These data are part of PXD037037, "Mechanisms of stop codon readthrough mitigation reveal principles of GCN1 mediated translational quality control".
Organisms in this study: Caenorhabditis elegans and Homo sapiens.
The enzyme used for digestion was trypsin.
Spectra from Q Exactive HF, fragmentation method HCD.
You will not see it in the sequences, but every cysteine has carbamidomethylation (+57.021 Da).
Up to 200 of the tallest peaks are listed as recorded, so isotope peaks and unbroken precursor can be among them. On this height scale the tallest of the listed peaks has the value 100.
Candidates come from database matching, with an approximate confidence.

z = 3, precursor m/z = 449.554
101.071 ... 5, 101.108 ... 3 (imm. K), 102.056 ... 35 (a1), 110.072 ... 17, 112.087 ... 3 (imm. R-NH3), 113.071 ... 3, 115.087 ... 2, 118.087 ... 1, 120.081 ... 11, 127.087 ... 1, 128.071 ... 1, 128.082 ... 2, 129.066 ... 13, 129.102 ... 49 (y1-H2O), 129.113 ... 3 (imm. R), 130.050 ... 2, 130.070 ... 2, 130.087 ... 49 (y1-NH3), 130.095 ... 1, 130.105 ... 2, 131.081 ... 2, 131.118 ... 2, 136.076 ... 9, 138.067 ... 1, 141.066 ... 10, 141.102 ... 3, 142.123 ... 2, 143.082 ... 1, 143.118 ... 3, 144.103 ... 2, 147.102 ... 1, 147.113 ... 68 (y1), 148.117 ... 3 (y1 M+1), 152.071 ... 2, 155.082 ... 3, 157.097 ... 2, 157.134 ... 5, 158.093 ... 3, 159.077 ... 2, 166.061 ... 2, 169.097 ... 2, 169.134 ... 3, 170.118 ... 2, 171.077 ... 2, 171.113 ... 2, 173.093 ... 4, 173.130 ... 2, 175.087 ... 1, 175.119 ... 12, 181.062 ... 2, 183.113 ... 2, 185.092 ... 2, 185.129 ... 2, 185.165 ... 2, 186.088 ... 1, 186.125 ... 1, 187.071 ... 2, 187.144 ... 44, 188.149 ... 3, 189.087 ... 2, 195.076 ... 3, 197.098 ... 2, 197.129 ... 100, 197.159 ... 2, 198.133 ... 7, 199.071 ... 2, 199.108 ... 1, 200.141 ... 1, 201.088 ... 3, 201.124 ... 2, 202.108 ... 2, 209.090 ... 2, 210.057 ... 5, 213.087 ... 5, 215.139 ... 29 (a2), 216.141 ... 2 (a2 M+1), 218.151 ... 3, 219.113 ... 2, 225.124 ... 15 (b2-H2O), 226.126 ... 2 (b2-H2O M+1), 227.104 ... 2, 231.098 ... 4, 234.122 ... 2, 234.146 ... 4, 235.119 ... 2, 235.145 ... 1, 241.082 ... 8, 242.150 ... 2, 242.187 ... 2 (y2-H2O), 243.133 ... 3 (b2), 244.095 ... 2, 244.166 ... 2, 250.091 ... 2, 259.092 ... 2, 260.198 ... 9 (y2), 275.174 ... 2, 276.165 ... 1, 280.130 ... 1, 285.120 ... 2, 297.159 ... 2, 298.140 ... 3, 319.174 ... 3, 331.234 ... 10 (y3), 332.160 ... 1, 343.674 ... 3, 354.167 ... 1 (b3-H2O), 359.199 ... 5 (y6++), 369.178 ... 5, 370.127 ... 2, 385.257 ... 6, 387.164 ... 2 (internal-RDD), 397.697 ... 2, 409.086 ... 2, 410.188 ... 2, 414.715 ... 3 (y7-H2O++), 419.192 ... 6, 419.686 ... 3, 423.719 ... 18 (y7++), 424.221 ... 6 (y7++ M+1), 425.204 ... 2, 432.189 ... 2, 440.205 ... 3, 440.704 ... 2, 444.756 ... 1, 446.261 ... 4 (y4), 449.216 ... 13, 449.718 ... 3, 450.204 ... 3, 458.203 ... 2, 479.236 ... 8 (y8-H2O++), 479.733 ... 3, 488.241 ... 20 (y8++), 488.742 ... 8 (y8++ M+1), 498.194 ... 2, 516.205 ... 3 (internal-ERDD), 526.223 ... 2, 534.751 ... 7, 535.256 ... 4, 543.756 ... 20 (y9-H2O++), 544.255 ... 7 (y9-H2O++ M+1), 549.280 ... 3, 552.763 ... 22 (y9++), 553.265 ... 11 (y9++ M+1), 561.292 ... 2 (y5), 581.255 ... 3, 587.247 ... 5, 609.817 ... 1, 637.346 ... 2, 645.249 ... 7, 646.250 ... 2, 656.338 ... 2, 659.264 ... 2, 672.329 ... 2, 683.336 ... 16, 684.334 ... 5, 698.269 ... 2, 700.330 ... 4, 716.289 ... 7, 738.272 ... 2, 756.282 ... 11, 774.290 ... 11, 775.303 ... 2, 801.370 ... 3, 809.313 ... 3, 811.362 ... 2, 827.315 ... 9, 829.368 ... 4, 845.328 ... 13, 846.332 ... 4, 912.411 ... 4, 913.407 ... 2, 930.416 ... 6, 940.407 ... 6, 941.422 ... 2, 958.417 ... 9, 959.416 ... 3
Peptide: ELEEERDDALK - high, 99%
PTMs: none
Calculated mass: 1345.6361 Da
Source protein: Malate dehydrogenase, cytoplasmic (mdh-1, Q9UAV5)
Organism: Caenorhabditis elegans
Precursor neutral mass: 1345.640 Da
Residues whose order the peaks leave open: E1-L2